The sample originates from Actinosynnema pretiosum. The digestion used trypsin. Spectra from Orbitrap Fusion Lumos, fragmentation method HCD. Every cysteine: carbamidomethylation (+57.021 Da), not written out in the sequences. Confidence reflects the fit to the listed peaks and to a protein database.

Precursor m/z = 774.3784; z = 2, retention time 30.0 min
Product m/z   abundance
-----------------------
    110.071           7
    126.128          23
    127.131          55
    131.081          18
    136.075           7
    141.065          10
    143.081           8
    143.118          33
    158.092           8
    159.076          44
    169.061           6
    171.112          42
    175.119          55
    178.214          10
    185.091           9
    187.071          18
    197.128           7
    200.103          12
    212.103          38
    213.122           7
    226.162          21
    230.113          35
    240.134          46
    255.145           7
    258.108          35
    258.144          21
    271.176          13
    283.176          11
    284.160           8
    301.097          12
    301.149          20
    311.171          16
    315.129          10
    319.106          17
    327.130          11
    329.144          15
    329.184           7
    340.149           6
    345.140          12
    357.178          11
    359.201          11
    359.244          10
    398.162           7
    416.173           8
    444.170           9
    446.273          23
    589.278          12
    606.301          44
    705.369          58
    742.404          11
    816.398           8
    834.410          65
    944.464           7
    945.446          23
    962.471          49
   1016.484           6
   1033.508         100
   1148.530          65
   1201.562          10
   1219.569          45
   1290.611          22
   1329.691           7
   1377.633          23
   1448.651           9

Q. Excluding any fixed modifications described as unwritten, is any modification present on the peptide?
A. No, nothing to report.

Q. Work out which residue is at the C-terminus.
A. Arginine, R.

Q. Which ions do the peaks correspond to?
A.
175.119 y1 +R
359.244 y3 +AL
446.273 y4 +S
606.301 y5 +C
705.369 y6 +V
834.410 y7 +E
962.471 y8 +Q
1033.508 y9 +A
1148.530 y10 +D
1219.569 y11 +A
1290.611 y12 +A
1377.633 y13 +S
171.112 b2 +VA
258.144 b3 +S
329.184 b4 +A
158.092 y1-NH3
271.176 y2-NH3
589.278 y5-NH3
816.398 y7-H2O
944.464 y8-H2O
945.446 y8-NH3
1016.484 y9-NH3
1201.562 y11-H2O
240.134 b3-H2O
311.171 b4-H2O
143.118 a2
131.081 int(AS-CO)
141.065 int(AS-H2O)
143.081 int(AA)
159.076 int(AS)
187.071 int(AD)
200.103 int(AQ)
212.103 int(ASA-H2O)
230.113 int(ASA)
258.108 int(QE)
301.097 int(CSA-H2O)
301.149 int(ASAA)
315.129 int(DAQ)
319.106 int(CSA)
329.144 int(AQE)
345.140 int(SAAD)
357.178 int(QEV)
444.170 int(DAQE)

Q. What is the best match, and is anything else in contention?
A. VASAADAQEVCSALR
Chance of being right: 0.99

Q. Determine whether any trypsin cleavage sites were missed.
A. No missed sites.

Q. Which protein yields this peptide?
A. Triosephosphate isomerase (tpiA, A0AA45L4V1), residues 182 to 196.